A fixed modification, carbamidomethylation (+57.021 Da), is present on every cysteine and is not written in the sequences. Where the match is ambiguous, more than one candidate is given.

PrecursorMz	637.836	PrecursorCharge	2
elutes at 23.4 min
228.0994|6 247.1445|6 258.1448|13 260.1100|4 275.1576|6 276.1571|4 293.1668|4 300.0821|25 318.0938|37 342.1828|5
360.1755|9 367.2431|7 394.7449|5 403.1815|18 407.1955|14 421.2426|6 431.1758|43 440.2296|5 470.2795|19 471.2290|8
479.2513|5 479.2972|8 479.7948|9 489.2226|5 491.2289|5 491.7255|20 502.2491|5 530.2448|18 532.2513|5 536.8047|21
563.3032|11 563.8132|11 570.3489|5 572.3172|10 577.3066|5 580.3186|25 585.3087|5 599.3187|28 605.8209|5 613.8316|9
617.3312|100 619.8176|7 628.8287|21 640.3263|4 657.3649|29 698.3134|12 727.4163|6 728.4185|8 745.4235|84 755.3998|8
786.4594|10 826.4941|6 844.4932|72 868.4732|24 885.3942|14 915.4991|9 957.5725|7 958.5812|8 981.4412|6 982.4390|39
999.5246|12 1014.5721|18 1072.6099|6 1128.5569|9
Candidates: {"DSDLVSQVKQR": "confident"}
PTMs: none
Molecular formula: C52H91N17O20
Monoisotopic mass: 1273.6626 Da
Backbone bonds with an ion: 5 of 10
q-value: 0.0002
Neutral mass: 1273.657 Da
Peaks accounted for: 745.4235 y6; 844.4932 y7 +V; 957.5725 y8 +L; 479.2972 y8²⁺; 1072.6099 y9 +D; 536.8047 y9²⁺; 580.3186 y10²⁺ +S; 318.0938 b3 +DSD; 431.1758 b4 +L; 530.2448 b5 +V; 727.4163 y6-H2O; 728.4185 y6-NH3; 826.4941 y7-H2O; 470.2795 y8-H2O²⁺; 300.0821 b3-H2O; 403.1815 a4; 502.2491 a5; 628.8287 parent-H2O²⁺; 479.7948 y8²⁺ 13C; 958.5812 y8 13C

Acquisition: In terms of species, the sample is from Flavobacterium sp. F52. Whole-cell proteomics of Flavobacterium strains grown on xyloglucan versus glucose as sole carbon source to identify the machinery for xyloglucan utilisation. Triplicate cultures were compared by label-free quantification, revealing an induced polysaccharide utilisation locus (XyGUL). Sample details: material: whole cells; medium: minimal A medium with glucose. Peptides were produced with trypsin as the protease. Data acquired on Orbitrap Fusion.